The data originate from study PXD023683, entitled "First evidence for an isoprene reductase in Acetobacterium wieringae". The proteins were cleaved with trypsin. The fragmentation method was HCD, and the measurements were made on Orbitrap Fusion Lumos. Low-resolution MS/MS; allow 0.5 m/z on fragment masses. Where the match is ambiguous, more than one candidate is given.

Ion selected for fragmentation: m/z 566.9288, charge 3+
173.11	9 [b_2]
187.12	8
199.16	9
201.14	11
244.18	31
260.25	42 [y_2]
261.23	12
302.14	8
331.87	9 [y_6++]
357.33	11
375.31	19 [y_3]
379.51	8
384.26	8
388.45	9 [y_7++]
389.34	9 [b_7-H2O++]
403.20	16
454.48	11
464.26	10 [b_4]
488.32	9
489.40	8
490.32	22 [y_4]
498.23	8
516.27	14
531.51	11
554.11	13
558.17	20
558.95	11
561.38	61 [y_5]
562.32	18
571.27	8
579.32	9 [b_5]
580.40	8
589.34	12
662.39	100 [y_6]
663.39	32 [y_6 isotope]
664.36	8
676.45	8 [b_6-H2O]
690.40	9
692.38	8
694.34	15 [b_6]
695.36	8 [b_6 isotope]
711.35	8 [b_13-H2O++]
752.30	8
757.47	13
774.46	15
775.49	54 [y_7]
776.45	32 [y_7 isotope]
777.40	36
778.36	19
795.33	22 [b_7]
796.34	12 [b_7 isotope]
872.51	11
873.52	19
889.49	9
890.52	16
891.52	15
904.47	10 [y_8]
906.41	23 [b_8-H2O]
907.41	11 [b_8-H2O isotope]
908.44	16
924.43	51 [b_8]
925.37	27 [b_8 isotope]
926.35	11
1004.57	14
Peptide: N[Deamidated]GYKDDTELTADDLK (0.95)
Formula: C71H111N17O31 | Calculated monoisotopic mass: 1697.7632 Da | Precursor error: +0.8 ppm | Bonds covered: 11 of 14 | Neutral mass: 1697.765 Da